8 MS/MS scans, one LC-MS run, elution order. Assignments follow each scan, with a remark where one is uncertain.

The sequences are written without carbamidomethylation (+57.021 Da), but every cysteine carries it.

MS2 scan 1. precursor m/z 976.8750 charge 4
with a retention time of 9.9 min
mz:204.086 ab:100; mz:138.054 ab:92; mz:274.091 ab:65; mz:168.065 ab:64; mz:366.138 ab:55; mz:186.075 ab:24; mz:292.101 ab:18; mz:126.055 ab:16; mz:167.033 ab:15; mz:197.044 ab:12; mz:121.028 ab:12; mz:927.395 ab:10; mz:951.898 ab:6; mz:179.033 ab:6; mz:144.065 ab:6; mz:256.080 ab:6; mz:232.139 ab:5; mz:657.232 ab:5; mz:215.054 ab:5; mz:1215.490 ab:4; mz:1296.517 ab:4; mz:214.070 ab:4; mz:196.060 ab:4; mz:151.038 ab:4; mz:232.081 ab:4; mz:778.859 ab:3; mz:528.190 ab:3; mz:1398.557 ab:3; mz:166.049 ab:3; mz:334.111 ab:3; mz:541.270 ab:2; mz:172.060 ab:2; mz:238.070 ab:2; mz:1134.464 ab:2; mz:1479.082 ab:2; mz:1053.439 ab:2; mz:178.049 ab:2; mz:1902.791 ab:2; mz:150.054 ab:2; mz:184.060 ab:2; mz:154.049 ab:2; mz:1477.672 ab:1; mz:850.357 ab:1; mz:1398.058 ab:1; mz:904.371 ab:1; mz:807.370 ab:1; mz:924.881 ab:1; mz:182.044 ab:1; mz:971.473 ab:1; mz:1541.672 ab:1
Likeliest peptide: KPCN(+2204.77)ASDPECPPDGR
Match confidence: strong, 90%
Interpreted peaks: 138.054 [oxonium HexNAc fragment]; 144.065 [oxonium HexNAc fragment]; 168.065 [oxonium HexNAc-2H2O]; 186.075 [oxonium HexNAc-H2O]; 204.086 [oxonium HexNAc]; 232.139 [y2]; 274.091 [oxonium NeuAc-H2O]; 292.101 [oxonium NeuAc]; 366.138 [oxonium HexHexNAc]; 528.190 [oxonium Hex2HexNAc]; 541.270 [y5]; 657.232 [oxonium HexHexNAcNeuAc]; 850.357 [Y0++]; 927.395 [y8]; 951.898 [Y1++]; 1053.439 [Y2++]; 1134.464 [Y3++]; 1215.490 [Y4++]; 1296.517 [y12-H2O]; 1902.791 [Y1]

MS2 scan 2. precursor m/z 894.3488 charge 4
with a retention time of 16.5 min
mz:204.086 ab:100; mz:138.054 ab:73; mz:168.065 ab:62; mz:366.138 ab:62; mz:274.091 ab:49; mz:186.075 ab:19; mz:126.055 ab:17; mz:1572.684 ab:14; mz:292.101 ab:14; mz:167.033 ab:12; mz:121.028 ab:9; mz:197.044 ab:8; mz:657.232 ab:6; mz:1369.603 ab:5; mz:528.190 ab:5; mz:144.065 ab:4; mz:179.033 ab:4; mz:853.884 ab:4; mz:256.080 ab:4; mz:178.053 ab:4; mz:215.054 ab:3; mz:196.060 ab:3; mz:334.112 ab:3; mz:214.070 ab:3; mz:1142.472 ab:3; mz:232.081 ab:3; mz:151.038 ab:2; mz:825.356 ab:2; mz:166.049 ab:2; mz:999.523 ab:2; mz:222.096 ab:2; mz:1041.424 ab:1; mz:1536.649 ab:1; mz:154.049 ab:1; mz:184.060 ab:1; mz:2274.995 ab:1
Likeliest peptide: N(+2204.77)ITSESTCCVAK
Match confidence: strong, 90%
Interpreted peaks: 138.054 [oxonium HexNAc fragment]; 144.065 [oxonium HexNAc fragment]; 168.065 [oxonium HexNAc-2H2O]; 186.075 [oxonium HexNAc-H2O]; 204.086 [oxonium HexNAc]; 274.091 [oxonium NeuAc-H2O]; 292.101 [oxonium NeuAc]; 366.138 [oxonium HexHexNAc]; 528.190 [oxonium Hex2HexNAc]; 657.232 [oxonium HexHexNAcNeuAc]; 825.356 [y7]; 1041.424 [y9]; 1142.472 [y10]; 1369.603 [Y0]; 1572.684 [Y1]

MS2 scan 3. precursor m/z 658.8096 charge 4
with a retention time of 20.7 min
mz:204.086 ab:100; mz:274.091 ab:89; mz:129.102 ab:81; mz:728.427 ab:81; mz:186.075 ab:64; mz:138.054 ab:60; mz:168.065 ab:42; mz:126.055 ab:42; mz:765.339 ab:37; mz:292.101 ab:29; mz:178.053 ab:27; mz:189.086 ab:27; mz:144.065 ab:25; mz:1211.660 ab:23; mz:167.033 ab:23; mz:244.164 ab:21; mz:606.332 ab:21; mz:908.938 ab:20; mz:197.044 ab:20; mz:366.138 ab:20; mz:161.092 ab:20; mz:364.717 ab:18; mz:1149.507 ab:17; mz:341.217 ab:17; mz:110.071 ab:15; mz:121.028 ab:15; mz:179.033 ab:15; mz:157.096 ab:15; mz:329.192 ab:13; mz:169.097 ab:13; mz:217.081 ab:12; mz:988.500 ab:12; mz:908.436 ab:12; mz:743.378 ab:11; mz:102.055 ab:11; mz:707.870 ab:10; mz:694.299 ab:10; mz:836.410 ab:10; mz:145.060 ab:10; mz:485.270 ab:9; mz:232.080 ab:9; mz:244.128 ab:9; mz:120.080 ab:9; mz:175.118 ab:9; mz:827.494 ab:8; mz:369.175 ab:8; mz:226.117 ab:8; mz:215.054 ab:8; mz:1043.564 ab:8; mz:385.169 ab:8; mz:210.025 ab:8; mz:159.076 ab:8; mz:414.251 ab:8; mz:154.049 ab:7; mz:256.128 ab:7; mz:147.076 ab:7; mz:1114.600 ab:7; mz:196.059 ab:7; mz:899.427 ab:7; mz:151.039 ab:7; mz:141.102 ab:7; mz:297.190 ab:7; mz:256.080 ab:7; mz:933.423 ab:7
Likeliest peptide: TSDKDFAPASEVPAKSTPK with O-linked sugar of composition HexNAc1Hex1NeuAc1 (+656.228 Da); the site is not settled
Match confidence: strong, 90%
Interpreted peaks: 102.055 [imm E]; 120.080 [imm F]; 129.102 [y1-H2O]; 138.054 [oxonium HexNAc fragment]; 141.102 [internal AP-CO]; 144.065 [oxonium HexNAc fragment]; 159.076 [internal AS]; 161.092 [a2]; 168.065 [oxonium HexNAc-2H2O]; 169.097 [internal AP]; 186.075 [oxonium HexNAc-H2O]; 189.086 [b2]; 204.086 [oxonium HexNAc]; 217.081 [internal SE]; 244.128 [internal DK]; 244.164 [y2]; 256.128 [internal PAS]; 274.091 [oxonium NeuAc-H2O]; 292.101 [oxonium NeuAc]; 297.190 [internal PAK]; 364.717 [y7++]; 366.138 [oxonium HexHexNAc]; 385.169 [internal PASE]; 414.251 [y8++]; 485.270 [internal PAKST]; 606.332 [y12++]; 694.299 [b6]; 728.427 [y7]; 765.339 [b7]; 827.494 [y8]; 933.423 [b9]; 988.500 [Y0++]; 1043.564 [y10]; 1114.600 [y11]; 1149.507 [b11]; 1211.660 [y12]

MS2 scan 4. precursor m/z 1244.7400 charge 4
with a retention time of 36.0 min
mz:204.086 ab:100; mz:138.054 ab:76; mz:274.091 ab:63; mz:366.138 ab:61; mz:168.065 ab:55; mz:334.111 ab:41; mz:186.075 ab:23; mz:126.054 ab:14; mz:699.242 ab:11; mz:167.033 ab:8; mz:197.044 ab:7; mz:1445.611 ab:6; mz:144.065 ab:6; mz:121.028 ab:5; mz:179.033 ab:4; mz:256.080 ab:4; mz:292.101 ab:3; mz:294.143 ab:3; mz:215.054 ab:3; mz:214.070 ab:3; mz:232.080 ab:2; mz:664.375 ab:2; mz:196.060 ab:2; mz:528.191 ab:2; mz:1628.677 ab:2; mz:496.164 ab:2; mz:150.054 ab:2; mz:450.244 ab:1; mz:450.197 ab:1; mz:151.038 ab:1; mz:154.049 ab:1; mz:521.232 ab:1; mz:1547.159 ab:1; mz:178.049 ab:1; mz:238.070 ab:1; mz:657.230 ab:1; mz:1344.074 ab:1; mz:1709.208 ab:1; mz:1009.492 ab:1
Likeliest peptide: unidentified

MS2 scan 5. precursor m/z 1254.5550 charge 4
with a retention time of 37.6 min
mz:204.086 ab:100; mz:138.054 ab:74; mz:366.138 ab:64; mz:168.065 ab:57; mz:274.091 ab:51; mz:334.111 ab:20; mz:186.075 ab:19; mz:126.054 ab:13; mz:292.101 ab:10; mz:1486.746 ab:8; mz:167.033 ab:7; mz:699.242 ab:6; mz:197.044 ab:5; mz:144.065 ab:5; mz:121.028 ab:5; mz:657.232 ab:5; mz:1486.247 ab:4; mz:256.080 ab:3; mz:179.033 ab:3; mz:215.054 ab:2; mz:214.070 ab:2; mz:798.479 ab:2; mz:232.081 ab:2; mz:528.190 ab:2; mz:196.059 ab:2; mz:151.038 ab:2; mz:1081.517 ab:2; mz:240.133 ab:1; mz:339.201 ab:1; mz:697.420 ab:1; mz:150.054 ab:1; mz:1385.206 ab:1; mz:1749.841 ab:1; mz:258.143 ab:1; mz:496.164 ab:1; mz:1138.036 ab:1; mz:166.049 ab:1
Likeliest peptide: no reliable match

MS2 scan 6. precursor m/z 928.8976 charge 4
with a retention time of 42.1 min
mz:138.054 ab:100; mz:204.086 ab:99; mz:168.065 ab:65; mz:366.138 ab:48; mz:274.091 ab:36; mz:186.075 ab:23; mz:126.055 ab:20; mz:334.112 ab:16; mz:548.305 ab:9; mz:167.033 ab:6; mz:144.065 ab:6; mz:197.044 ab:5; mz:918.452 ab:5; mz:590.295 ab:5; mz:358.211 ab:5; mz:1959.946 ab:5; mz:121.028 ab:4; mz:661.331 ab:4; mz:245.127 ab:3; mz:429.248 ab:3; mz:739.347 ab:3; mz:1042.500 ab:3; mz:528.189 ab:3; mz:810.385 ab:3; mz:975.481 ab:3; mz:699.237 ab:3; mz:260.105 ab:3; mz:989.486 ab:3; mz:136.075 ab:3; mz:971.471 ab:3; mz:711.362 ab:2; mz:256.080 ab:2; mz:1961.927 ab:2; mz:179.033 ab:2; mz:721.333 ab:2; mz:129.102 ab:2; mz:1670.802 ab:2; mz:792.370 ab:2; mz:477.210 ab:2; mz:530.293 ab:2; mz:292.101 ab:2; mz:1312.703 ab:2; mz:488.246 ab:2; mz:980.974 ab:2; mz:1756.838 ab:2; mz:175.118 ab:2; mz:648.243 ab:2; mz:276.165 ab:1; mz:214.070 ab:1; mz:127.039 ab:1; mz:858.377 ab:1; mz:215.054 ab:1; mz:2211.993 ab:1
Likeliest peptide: VCLDCPLLAPLN(+1954.70)DTR via the M+1 peak
Match confidence: strong, 90%
Interpreted peaks: 138.054 [oxonium HexNAc fragment]; 144.065 [oxonium HexNAc fragment]; 168.065 [oxonium HexNAc-2H2O]; 175.118 [y1]; 186.075 [oxonium HexNAc-H2O]; 204.086 [oxonium HexNAc]; 260.105 [b2]; 274.091 [oxonium NeuAc-H2O]; 276.165 [y2]; 292.101 [oxonium NeuAc]; 366.138 [oxonium HexHexNAc]; 528.189 [oxonium Hex2HexNAc]; 648.243 [b5]; 858.377 [b7]; 971.471 [b8]; 1042.500 [b9]; 1756.838 [Y0]; 1959.946 [Y1]

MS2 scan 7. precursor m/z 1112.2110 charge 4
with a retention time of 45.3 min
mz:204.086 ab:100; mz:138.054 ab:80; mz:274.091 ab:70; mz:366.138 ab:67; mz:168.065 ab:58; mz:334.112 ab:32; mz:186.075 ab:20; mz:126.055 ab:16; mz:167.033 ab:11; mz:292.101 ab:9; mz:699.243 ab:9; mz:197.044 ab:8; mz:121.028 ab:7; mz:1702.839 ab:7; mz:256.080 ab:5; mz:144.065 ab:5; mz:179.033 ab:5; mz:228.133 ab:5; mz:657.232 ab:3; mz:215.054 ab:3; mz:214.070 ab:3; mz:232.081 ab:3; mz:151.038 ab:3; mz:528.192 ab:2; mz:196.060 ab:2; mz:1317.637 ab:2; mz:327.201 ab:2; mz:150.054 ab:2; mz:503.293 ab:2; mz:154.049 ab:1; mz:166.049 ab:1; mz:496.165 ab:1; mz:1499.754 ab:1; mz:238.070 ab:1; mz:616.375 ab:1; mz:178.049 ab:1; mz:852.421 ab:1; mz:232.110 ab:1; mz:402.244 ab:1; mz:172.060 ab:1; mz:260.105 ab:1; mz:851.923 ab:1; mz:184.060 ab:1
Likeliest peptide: CVYNFSILTVQR plus an N-glycan near 2944 Da; its composition is open, taking the precursor as the M+2 isotope peak
Match confidence: strong, 90%
Interpreted peaks: 138.054 [oxonium HexNAc fragment]; 144.065 [oxonium HexNAc fragment]; 168.065 [oxonium HexNAc-2H2O]; 186.075 [oxonium HexNAc-H2O]; 204.086 [oxonium HexNAc]; 228.133 [internal VQ]; 232.110 [a2]; 260.105 [b2]; 274.091 [oxonium NeuAc-H2O]; 292.101 [oxonium NeuAc]; 366.138 [oxonium HexHexNAc]; 402.244 [y3]; 503.293 [y4]; 528.192 [oxonium Hex2HexNAc]; 616.375 [y5]; 657.232 [oxonium HexHexNAcNeuAc]; 851.923 [Y1++]; 852.421 [Y1++ 13C]; 1499.754 [Y0]; 1702.839 [Y1]

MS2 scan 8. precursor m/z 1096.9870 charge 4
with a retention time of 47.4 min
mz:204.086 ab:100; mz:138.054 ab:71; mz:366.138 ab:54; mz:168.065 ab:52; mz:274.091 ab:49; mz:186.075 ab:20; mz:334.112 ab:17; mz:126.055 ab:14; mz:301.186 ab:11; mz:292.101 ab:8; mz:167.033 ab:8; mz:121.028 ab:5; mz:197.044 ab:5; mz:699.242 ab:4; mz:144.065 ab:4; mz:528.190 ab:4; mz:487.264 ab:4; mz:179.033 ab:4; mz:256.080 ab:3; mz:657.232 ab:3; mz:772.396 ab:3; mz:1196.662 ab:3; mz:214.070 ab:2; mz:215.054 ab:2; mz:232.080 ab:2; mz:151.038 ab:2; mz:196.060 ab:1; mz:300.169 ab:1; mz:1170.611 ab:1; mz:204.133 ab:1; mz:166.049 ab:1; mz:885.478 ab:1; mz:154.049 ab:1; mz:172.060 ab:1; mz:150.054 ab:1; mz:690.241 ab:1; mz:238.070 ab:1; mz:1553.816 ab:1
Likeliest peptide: no confident match

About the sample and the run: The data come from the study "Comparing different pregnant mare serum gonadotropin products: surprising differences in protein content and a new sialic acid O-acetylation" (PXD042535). Sample organism: Equus caballus. The study compares the protein composition and the site-specific N-glycosylation of four commercial pregnant mare serum gonadotropin (equine chorionic gonadotropin) products by proteomics. Each product is one run, analysed for protein identification and glycopeptides. Enzymatic digestion was performed using trypsin. Note that the instrument was Q Exactive.